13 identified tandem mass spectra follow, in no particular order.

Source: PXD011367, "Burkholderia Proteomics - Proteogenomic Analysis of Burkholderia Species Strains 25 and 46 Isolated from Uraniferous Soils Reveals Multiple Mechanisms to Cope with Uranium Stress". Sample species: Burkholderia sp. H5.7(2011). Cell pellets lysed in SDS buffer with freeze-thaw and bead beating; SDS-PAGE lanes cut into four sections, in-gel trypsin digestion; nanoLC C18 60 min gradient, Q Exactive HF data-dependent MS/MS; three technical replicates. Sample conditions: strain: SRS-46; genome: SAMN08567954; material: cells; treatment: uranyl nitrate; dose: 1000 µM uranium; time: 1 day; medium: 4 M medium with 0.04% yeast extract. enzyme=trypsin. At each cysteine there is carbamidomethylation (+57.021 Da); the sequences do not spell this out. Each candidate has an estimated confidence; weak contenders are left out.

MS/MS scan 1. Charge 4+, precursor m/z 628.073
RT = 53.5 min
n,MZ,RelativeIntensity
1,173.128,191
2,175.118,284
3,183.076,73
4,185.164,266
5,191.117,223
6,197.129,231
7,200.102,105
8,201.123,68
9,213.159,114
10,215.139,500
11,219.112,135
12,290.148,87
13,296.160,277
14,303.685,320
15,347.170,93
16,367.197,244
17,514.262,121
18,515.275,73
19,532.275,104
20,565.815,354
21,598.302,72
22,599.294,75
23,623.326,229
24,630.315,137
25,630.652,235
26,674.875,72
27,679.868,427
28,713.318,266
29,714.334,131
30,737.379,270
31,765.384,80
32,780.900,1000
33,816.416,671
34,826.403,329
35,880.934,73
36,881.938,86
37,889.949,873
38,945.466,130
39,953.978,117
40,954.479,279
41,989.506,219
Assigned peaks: 780.90 is y13^2+, 889.95 is y15^2+, 816.42 is y14^2+, 215.14 is a2, 679.87 is y11^2+, 565.82 is y9^2+, 175.12 is y1, 296.16 is b3-H2O, 737.38 is y12^2+, 367.20 is b4-H2O, 623.33 is y10^2+, 191.12 is internal AF-CO, 989.51 is y17^2+, 219.11 is internal AF, 714.33 is b7-NH3, 945.47 is y16-NH3^2+, 514.26 is b5-H2O, 953.98 is y16^2+, 200.10 is internal AQ, 532.28 is b5, 347.17 is internal FAQ, 290.15 is internal AAF, 880.93 is y15-H2O^2+
Matches:
* ELAAFAQFASDLDEATRKQLER (90%)
Elemental formula: C109H173N31O37
Order not fixed by the main ion series: E1-F5, E14-E21

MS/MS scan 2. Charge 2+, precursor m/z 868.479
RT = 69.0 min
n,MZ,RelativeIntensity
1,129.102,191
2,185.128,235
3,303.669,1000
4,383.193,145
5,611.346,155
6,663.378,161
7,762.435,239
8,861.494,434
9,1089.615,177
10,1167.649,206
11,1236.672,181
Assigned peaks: 861.49 is y9, 762.44 is y8, 185.13 is b2, 129.10 is y1-H2O, 1236.67 is y12, 1089.62 is y11, 663.38 is y7, 383.19 is b4-H2O
Matches:
* LAESVFEVVVSGTVTAK (90%)
Elemental formula: C78H130N18O26
Order not fixed by the main ion series: L1-A2, E3-V5, E7-V8, S11-K17

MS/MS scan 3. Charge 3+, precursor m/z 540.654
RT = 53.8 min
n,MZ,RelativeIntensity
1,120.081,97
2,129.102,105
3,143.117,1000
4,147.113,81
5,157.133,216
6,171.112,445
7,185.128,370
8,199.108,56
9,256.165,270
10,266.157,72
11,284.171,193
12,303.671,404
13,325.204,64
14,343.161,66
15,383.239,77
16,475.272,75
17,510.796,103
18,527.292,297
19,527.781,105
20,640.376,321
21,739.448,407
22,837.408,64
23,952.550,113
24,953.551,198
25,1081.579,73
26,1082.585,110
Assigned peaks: 143.12 is a2, 171.11 is b2, 739.45 is y7, 185.13 is internal LA, 640.38 is y6, 527.29 is y5, 256.17 is internal LAA, 157.13 is internal LA-CO, 284.17 is y2, 952.55 is y9, 129.10 is y1-H2O, 147.11 is y1, 383.24 is y3, 343.16 is internal ENV
Matches:
* AVLAALENVVLGSVHK (99%)
Elemental formula: C73H126N20O21
Order not fixed by the main ion series: A1-V2, L3-E7, N8-V9, G12-S13

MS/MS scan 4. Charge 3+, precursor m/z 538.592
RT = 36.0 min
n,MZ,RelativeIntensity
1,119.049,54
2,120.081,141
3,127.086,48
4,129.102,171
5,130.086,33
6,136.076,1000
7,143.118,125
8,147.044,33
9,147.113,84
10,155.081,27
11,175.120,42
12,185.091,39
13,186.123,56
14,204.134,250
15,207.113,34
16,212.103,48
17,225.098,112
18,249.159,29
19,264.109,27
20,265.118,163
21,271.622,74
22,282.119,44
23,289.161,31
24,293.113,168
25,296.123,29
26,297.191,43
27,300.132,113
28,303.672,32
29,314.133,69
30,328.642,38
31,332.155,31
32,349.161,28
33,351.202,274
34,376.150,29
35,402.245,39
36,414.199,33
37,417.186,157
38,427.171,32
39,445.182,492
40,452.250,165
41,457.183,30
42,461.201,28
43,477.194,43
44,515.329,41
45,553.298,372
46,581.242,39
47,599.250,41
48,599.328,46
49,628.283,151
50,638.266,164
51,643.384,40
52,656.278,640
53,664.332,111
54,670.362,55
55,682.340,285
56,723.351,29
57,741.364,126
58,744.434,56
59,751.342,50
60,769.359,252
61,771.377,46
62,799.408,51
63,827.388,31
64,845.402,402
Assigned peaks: 136.08 is imm. Y, 656.28 is b7, 445.18 is b4, 845.40 is y7, 553.30 is y5, 682.34 is y6, 351.20 is y3, 769.36 is b8, 204.13 is y2, 129.10 is y1-H2O, 293.11 is internal YE, 452.25 is y4, 638.27 is b7-H2O, 265.12 is internal YE-CO, 417.19 is a4, 628.28 is a7, 120.08 is imm. F, 741.36 is a8, 300.13 is b6^2+, 225.10 is b2, 664.33 is y6-H2O, 147.11 is y1, 271.62 is b5^2+, 186.12 is y2-H2O, 212.10 is internal PGG, 127.09 is internal PG-CO, 282.12 is b3, 599.25 is b6, 581.24 is b6-H2O, 328.64 is b7^2+, 414.20 is y7-H2O^2+, 130.09 is y1-NH3, 427.17 is b4-H2O, 827.39 is y7-H2O, 155.08 is internal PG, 264.11 is b3-H2O
Matches:
* HSGYPGGIYETTFGK (99%)
Elemental formula: C74H104N18O23
Order not fixed by the main ion series: H1-S2

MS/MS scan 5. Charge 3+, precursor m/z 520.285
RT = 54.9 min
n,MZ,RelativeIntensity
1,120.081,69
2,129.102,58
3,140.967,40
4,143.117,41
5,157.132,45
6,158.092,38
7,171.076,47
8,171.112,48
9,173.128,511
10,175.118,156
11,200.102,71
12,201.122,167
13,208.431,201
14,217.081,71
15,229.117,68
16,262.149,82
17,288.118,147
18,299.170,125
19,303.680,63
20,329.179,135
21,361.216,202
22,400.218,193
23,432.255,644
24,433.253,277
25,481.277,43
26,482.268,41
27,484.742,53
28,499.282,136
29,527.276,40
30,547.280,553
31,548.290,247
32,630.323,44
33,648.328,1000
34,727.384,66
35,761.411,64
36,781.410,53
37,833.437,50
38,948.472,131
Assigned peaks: 648.33 is y6, 432.26 is y4, 547.28 is y5, 173.13 is a2, 361.22 is y3, 400.22 is b4, 201.12 is b2, 175.12 is y1, 288.12 is internal TDA, 499.28 is b5, 329.18 is b3, 299.17 is internal VQA, 262.15 is y2, 200.10 is internal QA, 217.08 is internal TD, 229.12 is internal LD, 761.41 is y7, 781.41 is b8-NH3, 171.11 is internal AV, 630.32 is y6-H2O, 481.28 is b5-H2O, 143.12 is internal AV-CO, 158.09 is y1-NH3
Matches:
* TVQAVLDAITDAVSR (99%)
Elemental formula: C66H115N19O24
Order not fixed by the main ion series: T1-V2, L6-A8

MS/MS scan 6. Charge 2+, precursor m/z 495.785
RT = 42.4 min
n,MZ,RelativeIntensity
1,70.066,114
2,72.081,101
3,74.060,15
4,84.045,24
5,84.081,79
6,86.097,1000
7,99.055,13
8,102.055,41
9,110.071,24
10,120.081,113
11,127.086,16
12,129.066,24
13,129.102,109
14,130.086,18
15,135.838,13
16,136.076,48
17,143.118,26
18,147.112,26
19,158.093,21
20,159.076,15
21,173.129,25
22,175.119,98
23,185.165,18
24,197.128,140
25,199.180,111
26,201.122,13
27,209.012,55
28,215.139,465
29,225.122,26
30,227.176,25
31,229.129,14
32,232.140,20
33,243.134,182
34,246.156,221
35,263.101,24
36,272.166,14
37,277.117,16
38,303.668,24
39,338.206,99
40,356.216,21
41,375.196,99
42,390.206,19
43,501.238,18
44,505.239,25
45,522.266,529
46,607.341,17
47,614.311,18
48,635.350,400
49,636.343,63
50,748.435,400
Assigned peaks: 86.10 is imm. L/I, 522.27 is y4, 215.14 is a2, 748.44 is y6, 635.35 is y5, 246.16 is y2, 243.13 is b2, 120.08 is imm. F, 199.18 is internal IL-CO, 338.21 is b3-H2O, 375.20 is y3, 175.12 is y1, 102.06 is a1, 225.12 is b2-H2O, 227.18 is internal IL, 505.24 is y4-NH3, 84.05 is imm. E-H2O, 356.22 is b3, 158.09 is y1-NH3, 277.12 is internal FE, 229.13 is y2-NH3
Matches:
* EILLFEAR (99%)
Elemental formula: C46H75N11O13
Order not fixed by the main ion series: E1-I2

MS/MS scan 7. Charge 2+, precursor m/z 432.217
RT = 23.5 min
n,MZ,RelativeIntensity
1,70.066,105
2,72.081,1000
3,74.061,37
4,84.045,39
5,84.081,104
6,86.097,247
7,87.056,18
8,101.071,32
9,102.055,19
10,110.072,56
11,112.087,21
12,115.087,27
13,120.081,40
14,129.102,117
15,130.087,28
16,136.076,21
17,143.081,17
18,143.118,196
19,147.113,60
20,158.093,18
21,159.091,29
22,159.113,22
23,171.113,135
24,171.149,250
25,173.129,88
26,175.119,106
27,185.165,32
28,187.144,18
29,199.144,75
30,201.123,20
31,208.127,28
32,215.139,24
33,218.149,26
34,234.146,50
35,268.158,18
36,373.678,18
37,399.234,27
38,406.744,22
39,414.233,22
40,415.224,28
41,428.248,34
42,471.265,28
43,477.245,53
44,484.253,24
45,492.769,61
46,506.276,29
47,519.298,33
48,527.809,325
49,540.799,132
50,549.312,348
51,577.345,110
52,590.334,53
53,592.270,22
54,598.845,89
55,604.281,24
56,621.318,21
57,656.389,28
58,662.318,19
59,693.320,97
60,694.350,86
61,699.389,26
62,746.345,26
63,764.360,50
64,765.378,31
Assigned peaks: 72.08 is imm. V, 143.12 is a2, 171.11 is b2, 129.10 is y1-H2O, 84.08 is imm. K-NH3, 693.32 is y6, 147.11 is y1, 477.25 is y4, 234.15 is y2, 764.36 is y7, 74.06 is imm. T, 159.09 is imm. W, 130.09 is y1-NH3, 746.35 is y7-H2O, 592.27 is y5, 373.68 is y7-H2O^2+
Matches:
* VATDGWSK (99%)
Elemental formula: C38H58N10O13
Order not fixed by the main ion series: G5-W6

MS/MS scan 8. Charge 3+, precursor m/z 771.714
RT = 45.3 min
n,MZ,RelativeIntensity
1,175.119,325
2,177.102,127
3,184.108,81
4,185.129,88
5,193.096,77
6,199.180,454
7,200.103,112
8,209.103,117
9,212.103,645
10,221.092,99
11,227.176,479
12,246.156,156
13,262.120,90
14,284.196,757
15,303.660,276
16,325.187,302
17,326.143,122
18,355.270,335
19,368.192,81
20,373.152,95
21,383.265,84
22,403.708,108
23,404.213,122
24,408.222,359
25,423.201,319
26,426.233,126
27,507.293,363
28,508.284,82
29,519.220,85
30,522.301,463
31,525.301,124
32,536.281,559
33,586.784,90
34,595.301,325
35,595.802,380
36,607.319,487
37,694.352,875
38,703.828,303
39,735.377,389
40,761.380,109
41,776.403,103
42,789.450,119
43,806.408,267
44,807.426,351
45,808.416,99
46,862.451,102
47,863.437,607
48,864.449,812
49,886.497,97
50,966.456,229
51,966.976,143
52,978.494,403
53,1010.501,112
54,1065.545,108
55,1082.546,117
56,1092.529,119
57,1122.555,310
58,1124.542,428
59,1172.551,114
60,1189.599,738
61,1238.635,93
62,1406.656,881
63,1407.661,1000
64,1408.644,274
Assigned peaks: 694.35 is y6, 864.45 is y8, 284.20 is internal VLA, 1189.60 is y11, 212.10 is b4^2+, 863.44 is b9, 536.28 is b5, 607.32 is b6, 522.30 is y4, 1124.54 is b11, 978.49 is y9, 735.38 is b7, 595.80 is y11^2+ iso1, 807.43 is y7, 595.30 is y11^2+, 175.12 is y1, 423.20 is b4, 806.41 is b8, 246.16 is y2, 326.14 is internal NPN, 1092.53 is y10, 209.10 is b2, 1172.55 is y11-NH3, 200.10 is internal AQ, 1010.50 is b10, 403.71 is b8^2+, 586.78 is y11-NH3^2+, 262.12 is internal FN, 185.13 is internal LA, 508.28 is a5, 368.19 is b7^2+
Matches:
* HADVLAQAGFNPNNGIGDLYAR (99%)
Elemental formula: C101H153N31O32
Order not fixed by the main ion series: H1-A2, D3-V4, G17-D18, L19-Y20

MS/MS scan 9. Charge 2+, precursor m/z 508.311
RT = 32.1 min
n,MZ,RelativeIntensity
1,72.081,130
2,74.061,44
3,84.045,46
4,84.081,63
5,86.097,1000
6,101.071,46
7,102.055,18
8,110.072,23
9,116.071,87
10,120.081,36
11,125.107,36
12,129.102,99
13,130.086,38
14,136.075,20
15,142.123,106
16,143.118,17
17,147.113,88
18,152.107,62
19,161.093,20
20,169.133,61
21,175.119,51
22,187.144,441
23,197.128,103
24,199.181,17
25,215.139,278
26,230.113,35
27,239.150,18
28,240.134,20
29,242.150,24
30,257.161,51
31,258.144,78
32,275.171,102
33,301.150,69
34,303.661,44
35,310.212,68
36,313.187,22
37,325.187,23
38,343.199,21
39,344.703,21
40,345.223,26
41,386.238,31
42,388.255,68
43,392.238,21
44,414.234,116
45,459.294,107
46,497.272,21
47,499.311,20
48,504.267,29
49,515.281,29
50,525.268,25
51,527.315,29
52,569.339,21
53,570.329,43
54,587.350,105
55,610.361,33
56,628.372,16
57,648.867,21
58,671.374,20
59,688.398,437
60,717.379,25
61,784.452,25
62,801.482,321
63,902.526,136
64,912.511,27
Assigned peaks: 86.10 is imm. L/I, 187.14 is a2, 688.40 is y6, 801.48 is y7, 215.14 is b2, 902.53 is y8, 414.23 is internal ITQA, 459.29 is y4, 587.35 is y5, 197.13 is b2-H2O, 275.17 is y2, 129.10 is y1-H2O, 147.11 is y1, 258.14 is y2-NH3, 301.15 is internal TQA, 310.21 is b3-H2O, 388.26 is y3, 84.08 is imm. K-NH3, 257.16 is y2-H2O, 101.07 is imm. Q, 84.05 is imm. Q-NH3, 74.06 is imm. T, 570.33 is y5-NH3, 130.09 is y1-NH3, 230.11 is internal TQ, 610.36 is b6-H2O, 784.45 is y7-NH3, 242.15 is internal IQ, 325.19 is internal ITQ-H2O, 313.19 is internal QAI, 343.20 is internal ITQ, 392.24 is y7-H2O^2+, 344.70 is y6^2+, 671.37 is y6-NH3, 499.31 is p-H2O^2+, 628.37 is b6
Matches:
* LTITQAIQK (99%)
Elemental formula: C45H82N12O14
Order not fixed by the main ion series: none

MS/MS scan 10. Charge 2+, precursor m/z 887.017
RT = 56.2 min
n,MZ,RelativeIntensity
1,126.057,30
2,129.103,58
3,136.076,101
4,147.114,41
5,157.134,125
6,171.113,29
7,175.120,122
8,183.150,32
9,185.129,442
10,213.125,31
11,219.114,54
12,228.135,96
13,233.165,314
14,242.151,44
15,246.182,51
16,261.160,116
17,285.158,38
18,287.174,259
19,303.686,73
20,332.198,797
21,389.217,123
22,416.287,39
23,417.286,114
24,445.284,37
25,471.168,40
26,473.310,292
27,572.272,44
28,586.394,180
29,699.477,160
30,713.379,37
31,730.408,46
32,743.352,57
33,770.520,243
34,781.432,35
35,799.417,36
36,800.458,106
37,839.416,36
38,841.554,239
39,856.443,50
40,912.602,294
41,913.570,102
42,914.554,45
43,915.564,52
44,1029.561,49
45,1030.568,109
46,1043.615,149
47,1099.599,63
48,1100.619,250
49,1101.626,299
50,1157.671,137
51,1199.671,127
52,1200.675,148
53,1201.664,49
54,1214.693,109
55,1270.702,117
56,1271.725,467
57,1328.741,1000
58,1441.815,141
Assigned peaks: 1328.74 is y15, 332.20 is b3, 1271.73 is y14, 185.13 is b2, 233.17 is internal FI-CO, 912.60 is y10, 473.31 is y5, 770.52 is y8, 841.55 is y9, 586.39 is y6, 699.48 is y7, 1043.62 is y11, 1441.82 is y16, 1157.67 is y12, 157.13 is a2, 389.22 is internal AFIG, 261.16 is internal FI, 417.29 is a4, 1214.69 is y13, 228.14 is internal IGG, 129.10 is y1-H2O, 219.11 is internal AF, 246.18 is y2, 147.11 is y1, 416.29 is y4, 285.16 is internal IGGG, 445.28 is b4, 171.11 is internal IG
Matches:
* IAFIGGGNMAAALIGGLVK (90%)
Elemental formula: C81H137N21O21S
Order not fixed by the main ion series: I1-A2, G16-L17

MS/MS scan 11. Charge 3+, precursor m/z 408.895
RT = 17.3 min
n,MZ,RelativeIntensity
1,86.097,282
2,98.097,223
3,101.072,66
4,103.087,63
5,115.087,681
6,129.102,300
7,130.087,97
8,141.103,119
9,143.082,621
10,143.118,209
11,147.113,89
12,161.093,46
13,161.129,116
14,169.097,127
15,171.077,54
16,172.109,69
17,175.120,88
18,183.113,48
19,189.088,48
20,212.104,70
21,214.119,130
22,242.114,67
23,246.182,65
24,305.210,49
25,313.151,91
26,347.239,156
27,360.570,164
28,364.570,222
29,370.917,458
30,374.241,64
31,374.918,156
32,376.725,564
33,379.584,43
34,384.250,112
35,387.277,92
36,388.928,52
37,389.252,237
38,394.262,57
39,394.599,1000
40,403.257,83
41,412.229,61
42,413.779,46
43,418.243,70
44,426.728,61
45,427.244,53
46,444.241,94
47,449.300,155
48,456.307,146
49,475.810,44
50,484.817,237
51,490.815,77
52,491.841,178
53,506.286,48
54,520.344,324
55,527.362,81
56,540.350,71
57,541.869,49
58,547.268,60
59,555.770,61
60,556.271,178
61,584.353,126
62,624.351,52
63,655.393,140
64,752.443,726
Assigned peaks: 752.44 is y7, 115.09 is a2, 143.08 is b2, 376.73 is y7^2+, 129.10 is y1-H2O, 655.39 is y6, 214.12 is b3, 584.35 is y5, 130.09 is y1-NH3, 147.11 is y1, 418.24 is y8-H2O^2+, 412.23 is internal PASR, 427.24 is y8^2+, 506.29 is y10^2+
Matches:
* AAAASTPASRPPK (99%)
Elemental formula: C52H89N17O17
Order not fixed by the main ion series: A4-S5, S9-P12

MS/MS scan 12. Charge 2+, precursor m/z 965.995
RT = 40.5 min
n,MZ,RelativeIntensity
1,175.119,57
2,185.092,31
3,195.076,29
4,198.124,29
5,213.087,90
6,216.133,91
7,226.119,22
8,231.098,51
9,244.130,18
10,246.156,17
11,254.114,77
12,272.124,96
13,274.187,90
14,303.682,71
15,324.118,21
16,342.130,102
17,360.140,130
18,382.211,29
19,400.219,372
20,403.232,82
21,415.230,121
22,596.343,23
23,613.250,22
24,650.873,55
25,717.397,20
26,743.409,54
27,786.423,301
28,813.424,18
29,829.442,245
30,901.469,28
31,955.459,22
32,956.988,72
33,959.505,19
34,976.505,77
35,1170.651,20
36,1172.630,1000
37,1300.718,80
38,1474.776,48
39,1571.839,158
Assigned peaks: 1172.63 is y10, 400.22 is internal PSSK, 786.42 is y14^2+, 829.44 is y7, 1571.84 is y14, 360.14 is b3, 342.13 is b3-H2O, 272.12 is internal PSS, 216.13 is internal SK, 213.09 is b2-H2O, 274.19 is y2, 403.23 is y3, 1300.72 is y11, 254.11 is internal PSS-H2O, 976.51 is y8, 956.99 is p-H2O^2+, 175.12 is y1, 650.87 is y11^2+, 231.10 is b2, 1474.78 is y13, 185.09 is internal PS, 198.12 is internal SK-H2O, 901.47 is y16^2+, 596.34 is internal PSSKPV, 613.25 is b6-H2O
Matches:
* [+42.0106]-STEPSSKPVFPITDEVR (99%)
Elemental formula: C85H135N21O30
Order not fixed by the main ion series: P8-V9, P11-D14

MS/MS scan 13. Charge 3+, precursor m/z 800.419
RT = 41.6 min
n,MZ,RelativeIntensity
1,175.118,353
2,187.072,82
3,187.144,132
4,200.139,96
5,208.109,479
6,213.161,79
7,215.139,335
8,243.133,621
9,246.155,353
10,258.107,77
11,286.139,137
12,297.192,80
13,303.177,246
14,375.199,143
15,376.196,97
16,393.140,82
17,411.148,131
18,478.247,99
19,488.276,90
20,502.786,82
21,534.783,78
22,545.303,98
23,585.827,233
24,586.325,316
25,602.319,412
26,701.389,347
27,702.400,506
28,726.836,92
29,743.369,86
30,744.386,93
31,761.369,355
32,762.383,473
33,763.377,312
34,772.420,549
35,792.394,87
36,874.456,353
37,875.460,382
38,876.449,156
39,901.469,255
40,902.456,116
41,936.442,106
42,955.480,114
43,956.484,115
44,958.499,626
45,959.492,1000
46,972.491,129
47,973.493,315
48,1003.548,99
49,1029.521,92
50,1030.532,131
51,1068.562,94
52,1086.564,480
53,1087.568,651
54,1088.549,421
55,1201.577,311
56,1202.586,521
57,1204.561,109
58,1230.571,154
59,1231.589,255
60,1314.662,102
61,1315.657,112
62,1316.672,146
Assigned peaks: 1087.57 is y11 iso1, 958.50 is y9, 243.13 is b2, 772.42 is y7, 1086.56 is y11, 602.32 is y5, 246.16 is y2, 175.12 is y1, 701.39 is y6, 215.14 is a2, 1201.58 is y12, 901.47 is y8, 375.20 is y3, 286.14 is internal EVG, 972.49 is b9, 956.48 is b19^2+, 955.48 is b9-NH3, 1315.66 is y13 iso1, 1314.66 is y13, 478.25 is b9-NH3^2+, 1068.56 is b10-NH3, 1029.52 is y10, 488.28 is y4, 534.78 is b10-NH3^2+, 258.11 is internal AGE
Matches:
* IEVGKENTTIIDGAGEAVNIEAR (99%)
Elemental formula: C101H171N29O38
Order not fixed by the main ion series: I1-E2, V3-T9